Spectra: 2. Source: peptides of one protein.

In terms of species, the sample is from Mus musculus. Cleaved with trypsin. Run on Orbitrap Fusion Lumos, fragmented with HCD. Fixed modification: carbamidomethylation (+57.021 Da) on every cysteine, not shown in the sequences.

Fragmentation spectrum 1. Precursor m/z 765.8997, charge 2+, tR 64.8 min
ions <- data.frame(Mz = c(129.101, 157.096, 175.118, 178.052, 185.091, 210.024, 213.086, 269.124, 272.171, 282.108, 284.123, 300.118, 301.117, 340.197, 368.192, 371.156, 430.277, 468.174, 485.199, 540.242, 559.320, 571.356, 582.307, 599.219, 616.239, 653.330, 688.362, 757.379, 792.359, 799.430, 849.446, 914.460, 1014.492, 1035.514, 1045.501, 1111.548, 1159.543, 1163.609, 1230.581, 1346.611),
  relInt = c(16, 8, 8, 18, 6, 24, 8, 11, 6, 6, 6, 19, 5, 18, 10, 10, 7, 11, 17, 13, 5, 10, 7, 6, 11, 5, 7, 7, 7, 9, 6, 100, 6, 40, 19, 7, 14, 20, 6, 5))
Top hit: GPNVKGEYDVTVPR
Reliability: 99%
Peak labels:
mz,ion
175.118,y1
269.124,b3
272.171,y2
340.197,a4
368.192,b4
571.356,y5
582.307,y10 2+
757.379,precursor-NH3 2+
849.446,y7
1035.514,y9
1163.609,y10
Probably co-isolated: SPDANMPEEEGVVR/2 at m/z 765.35, with b2 185.091, b3 300.118, b4 371.156, y4 430.277, b5 485.199, y5 559.320, b6 616.239, y6 688.362, y8 914.460, y9 1045.501, y10 1159.543, y11 1230.581

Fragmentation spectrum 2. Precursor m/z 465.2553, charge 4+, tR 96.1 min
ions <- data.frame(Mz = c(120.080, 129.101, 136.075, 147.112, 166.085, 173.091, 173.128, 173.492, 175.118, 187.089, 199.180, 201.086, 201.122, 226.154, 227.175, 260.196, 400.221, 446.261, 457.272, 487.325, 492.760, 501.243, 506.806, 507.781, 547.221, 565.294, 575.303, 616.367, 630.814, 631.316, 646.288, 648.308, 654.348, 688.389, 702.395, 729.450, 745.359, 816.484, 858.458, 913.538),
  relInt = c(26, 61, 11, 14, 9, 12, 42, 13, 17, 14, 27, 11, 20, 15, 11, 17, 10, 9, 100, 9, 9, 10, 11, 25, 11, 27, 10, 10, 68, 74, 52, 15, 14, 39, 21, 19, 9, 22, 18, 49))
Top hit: VKGDMDVTVPKLEGELK
Reliability: 99%
Peak labels:
mz,ion
129.101,y1-H2O
147.112,y1
260.196,y2
400.221,b4
446.261,y4
457.272,y8 2+
506.806,y9 2+
575.303,y5
646.288,b6
654.348,int(PKLEGE)
688.389,y6
745.359,b7
816.484,y7
913.538,y8

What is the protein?
AHNAK nucleoprotein (Ahnak, E9Q616).